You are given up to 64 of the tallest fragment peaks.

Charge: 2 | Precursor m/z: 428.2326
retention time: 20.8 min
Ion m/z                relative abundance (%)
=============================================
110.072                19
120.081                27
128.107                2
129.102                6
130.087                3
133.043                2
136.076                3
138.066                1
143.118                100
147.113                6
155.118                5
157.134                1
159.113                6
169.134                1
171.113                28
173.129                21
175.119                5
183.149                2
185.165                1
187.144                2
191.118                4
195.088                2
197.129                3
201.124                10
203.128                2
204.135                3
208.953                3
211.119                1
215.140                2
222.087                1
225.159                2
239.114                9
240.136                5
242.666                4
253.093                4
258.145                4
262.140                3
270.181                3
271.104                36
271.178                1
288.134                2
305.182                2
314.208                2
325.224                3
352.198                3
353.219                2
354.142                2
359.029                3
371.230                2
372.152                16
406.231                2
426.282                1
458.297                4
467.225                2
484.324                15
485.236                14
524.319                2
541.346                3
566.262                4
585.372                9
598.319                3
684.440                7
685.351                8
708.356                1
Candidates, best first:
  GLSILTHD (almost certain, 99%)
PTMs: none; Calculated monoisotopic mass: 854.4498 Da; Explained intensity: 65%; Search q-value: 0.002; Observed mass: 854.451 Da; Termini: one end was not made by the enzyme; Stretches of unproven order: G1-L2, H7-D8
Peak identities: 110.072 is immonium H | 143.118 is a2 | 171.113 is b2 | 173.129 is internal LS-CO | 187.144 is internal LT-CO | 197.129 is internal LT-H2O | 201.124 is internal LS | 211.119 is internal TH-CO | 215.140 is internal LT | 239.114 is internal TH | 240.136 is b3-H2O | 253.093 is y2-H2O | 258.145 is b3 | 271.104 is y2 | 314.208 is internal LSI | 352.198 is internal LTH | 353.219 is b4-H2O | 354.142 is y3-H2O | 371.230 is b4 | 372.152 is y3 | 467.225 is y4-H2O | 485.236 is y4 | 598.319 is y5 | 685.351 is y6

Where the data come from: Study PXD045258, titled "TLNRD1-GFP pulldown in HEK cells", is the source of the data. Sample organism: Homo sapiens. Sample details: strain: HEK293T; material: cell lysate; genotype: transient expression of GFP-TLNRD1; treatment: GFP-TLNRD1 bait; medium: DMEM with 10% fetal bovine serum; extract: GFP-Trap pulldown. The proteins had been digested by trypsin. MS2 spectra: HCD, acquired on Orbitrap Fusion Lumos.